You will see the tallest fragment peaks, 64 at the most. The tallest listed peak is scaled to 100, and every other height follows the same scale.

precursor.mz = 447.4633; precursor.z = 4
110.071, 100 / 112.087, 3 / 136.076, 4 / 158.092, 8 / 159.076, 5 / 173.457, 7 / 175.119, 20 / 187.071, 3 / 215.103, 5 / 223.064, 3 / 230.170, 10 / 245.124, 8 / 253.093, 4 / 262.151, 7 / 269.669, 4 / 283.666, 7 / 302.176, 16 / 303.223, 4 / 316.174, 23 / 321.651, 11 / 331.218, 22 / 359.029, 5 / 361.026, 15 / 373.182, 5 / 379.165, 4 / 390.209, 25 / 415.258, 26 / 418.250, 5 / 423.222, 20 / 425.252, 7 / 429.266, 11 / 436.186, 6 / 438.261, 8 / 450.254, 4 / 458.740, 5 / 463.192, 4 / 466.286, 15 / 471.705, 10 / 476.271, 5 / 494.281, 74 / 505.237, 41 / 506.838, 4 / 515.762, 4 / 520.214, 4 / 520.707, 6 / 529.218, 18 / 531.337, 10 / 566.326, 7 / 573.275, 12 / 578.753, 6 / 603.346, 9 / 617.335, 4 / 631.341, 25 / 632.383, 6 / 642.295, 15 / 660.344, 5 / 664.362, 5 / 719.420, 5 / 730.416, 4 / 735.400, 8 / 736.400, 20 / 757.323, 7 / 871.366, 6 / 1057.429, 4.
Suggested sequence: [+229.1629]-TYHVDANDHDQSR, probability 99%
Formula: C71[13C]4H112N23[15N]O27; Theoretical neutral mass: 1785.8233 Da; Precursor error: +0.4 ppm; Explained intensity: 75%; Bond coverage: 12 of 12; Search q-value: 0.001; Protein match: Semenogelin-1 (SEMG1, P04279); Stretches of unproven order: none
Matched peaks: 110.07 -> immonium H, 112.09 -> immonium R-NH3, 136.08 -> immonium Y, 158.09 -> y(1)-NH3, 159.08 -> DA-CO internal, 175.12 -> y(1), 187.07 -> DA internal, 215.10 -> VD internal, 230.17 -> intact tag, 245.12 -> y(2)-NH3, 253.09 -> DH internal, 262.15 -> y(2), 303.22 -> a(1), 316.17 -> b(3)++, 321.65 -> y(5)++, 331.22 -> b(1), 373.18 -> y(3)-NH3, 379.17 -> y(6)++, 390.21 -> y(3), 423.22 -> b(5)++, 436.19 -> y(7)++, 458.74 -> b(6)++, 463.19 -> y(8)-NH3++, 466.29 -> a(2), 471.71 -> y(8)++, 476.27 -> b(2)-H2O, 494.28 -> b(2), 505.24 -> y(4), 515.76 -> b(7)++, 520.21 -> y(9)-H2O++, 520.71 -> y(9)-NH3++, 529.22 -> y(9)++, 573.28 -> b(8)++, 578.75 -> y(10)++, 603.35 -> a(3), 631.34 -> b(3), 642.30 -> y(5), 730.42 -> b(4), 757.32 -> y(6), 871.37 -> y(7), 1057.43 -> y(9)

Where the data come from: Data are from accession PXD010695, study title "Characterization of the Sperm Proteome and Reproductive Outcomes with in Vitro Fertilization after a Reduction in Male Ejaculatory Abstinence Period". Source species: Homo sapiens. Sample details: material: sperm from semen; clinical group: normal. Proteins were proteolysed with trypsin. MS instrument: Orbitrap Fusion | fragmentation: HCD.